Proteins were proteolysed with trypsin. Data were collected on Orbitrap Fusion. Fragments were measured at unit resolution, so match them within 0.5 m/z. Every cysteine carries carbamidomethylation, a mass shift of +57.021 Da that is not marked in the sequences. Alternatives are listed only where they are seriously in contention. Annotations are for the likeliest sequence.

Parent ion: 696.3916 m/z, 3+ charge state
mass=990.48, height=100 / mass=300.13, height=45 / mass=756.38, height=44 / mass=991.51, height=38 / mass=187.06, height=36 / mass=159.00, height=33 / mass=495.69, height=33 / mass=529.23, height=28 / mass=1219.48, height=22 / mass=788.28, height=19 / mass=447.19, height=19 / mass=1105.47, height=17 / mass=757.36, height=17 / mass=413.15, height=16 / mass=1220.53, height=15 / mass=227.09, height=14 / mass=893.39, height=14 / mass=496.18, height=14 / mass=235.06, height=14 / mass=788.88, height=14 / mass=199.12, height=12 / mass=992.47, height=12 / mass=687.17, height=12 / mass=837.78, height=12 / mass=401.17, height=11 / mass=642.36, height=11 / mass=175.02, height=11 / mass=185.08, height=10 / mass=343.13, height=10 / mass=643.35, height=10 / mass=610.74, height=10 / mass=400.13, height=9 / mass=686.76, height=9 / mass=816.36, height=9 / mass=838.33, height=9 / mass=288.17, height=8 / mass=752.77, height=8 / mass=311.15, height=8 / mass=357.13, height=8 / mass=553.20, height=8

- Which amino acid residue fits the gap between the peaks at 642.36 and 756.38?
  The spacing of 114.02 matches asparagine (N), whose residue mass is 114.04.

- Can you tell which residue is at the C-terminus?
  Arginine [R].

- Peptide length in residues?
  It has 20 residues.

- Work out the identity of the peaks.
  175.02 → y1+ +R
288.17 → y2+ +I
401.17 → y3+ +I
529.23 → y5+ +GA
642.36 → y6+ +L
756.38 → y7+ +N
893.39 → y8+ +H
447.19 → y8++
990.48 → y9+ +P
495.69 → y9++
1105.47 → y10+ +D
553.20 → y10++
1219.48 → y11+ +N
610.74 → y11++
752.77 → y14++ +DGI
788.28 → y15++ +A
837.78 → y16++ +V
187.06 → b2+ +SV
300.13 → b3+ +L
413.15 → b4+ +L
159.00 → a2+
686.76 → y13-NH3++ or y13-H2O++
757.36 → y7+ M+1
991.51 → y9+ M+1
1220.53 → y11+ M+1

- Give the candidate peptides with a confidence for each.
  SVLLVADGINDPHNLGAIIR
P(correct): 0.99
Other possibilities: -

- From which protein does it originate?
  RNA methyltransferase, TrmH family, group 3 (Tery_2313, Q112N7), residues 134 to 153.

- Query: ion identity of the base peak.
  The m/z 990.48 peak is y9+, meaning the last 9 residues (PHNLGAIIR), charge 1+.

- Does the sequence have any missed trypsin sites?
  There are none.